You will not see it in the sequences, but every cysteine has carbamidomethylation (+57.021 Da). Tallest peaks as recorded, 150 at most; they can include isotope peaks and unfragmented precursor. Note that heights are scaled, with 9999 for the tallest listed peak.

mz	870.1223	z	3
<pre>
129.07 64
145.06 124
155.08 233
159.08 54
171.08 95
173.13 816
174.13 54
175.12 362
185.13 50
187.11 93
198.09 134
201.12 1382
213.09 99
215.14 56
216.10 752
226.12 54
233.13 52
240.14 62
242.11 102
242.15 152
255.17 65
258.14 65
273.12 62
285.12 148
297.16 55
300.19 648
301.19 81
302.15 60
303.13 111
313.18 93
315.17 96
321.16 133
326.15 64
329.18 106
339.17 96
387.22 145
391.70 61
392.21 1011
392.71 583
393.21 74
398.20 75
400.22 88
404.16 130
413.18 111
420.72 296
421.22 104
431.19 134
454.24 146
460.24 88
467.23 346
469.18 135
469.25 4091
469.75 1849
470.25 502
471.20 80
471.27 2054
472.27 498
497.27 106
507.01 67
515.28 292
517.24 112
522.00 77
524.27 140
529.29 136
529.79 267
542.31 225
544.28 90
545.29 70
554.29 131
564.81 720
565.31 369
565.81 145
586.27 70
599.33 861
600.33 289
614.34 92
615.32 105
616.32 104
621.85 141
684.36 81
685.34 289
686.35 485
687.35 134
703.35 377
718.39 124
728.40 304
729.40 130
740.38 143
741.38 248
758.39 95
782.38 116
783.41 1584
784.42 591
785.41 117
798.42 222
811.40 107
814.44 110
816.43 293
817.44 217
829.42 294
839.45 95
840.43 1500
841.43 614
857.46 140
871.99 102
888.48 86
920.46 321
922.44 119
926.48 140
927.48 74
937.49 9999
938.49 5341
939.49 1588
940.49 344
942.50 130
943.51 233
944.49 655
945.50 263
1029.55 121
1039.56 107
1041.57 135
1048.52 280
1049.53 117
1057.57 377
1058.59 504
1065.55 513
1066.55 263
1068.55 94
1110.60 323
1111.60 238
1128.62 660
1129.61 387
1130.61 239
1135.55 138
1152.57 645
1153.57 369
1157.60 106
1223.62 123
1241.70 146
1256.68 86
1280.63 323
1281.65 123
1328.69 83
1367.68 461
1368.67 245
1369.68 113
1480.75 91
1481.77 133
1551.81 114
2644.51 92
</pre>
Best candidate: SLVSQGMIQLALSGASQPGPSGAPAQR
Chance of being right: 0.99
Mods: none
Elemental formula: C110H186N34O37S
Mass error: +0.5 ppm
Intensity explained: 84%
Backbone bonds with an ion: 22 of 26
Protein's organism: Homo sapiens
Neutral mass: 2607.345 Da
Residues whose order the peaks leave open: S1-L2, G6-M7, P24-Q26
Marked peaks: int GA (129.07); int SG (145.06); int PG (155.08); int AS (159.08); a2 (173.13); a2 isotope (174.13); y1 (175.12); int LA (185.13); int VS (187.11); int SQ-H2O (198.09); b2 (201.12); int SQ (216.10); int QP (226.12); int APA (240.14); int GPS (242.11); int IQ (242.15); int LSG (258.14); int SQG (273.12); int PAQ (297.16); b3 (300.19); b3 isotope (301.19); int GMI (302.15); int SGAS (303.13); int VSQ (315.17); int ALSG (329.18); int PGPS (339.17); b4 (387.22); y8++ (392.21); y8++ isotope (392.71); y8++ 2nd isotope (393.21); int SQGM (404.16); y9++ (420.72); y9++ isotope (421.22); y4-NH3 (454.24); y10-H2O++ (460.24); int PGPSGA (467.23); y10++ (469.25); y10++ isotope (469.75); y10++ 2nd isotope (470.25); y4 (471.27); y4 isotope (472.27); b5-H2O (497.27); b5 (515.28); y11-H2O++ (524.27); y5 (542.31); b6-H2O (554.29); y6 (599.33); y6 isotope (600.33); b7-H2O (685.34); y7 (686.35); b7 (703.35); y8 (783.41); y8 isotope (784.42); b8-H2O (798.42); b8 (816.43); y9 (840.43); y9 isotope (841.43); y10-NH3 (920.46); b9-H2O (926.48); b9-H2O isotope (927.48); y10 (937.49); y10 isotope (938.49); y10 2nd isotope (939.49); y10 3rd isotope (940.49); b9 (944.49); b10-H2O (1039.56); y11-NH3 (1048.52); y11-NH3 isotope (1049.53); b10 (1057.57); y11 (1065.55); y11 isotope (1066.55); b11-H2O (1110.60); b11-H2O isotope (1111.60); b11 (1128.62); y12-NH3 (1135.55); y12 (1152.57); y12 isotope (1153.57); y13 (1223.62); b12 (1241.70); y14 (1280.63); y15 (1367.68); y15 isotope (1368.67); y15 2nd isotope (1369.68); y16 (1480.75); y17 (1551.81)

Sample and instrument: Taxon: Homo sapiens. Fragmentation technique: HCD.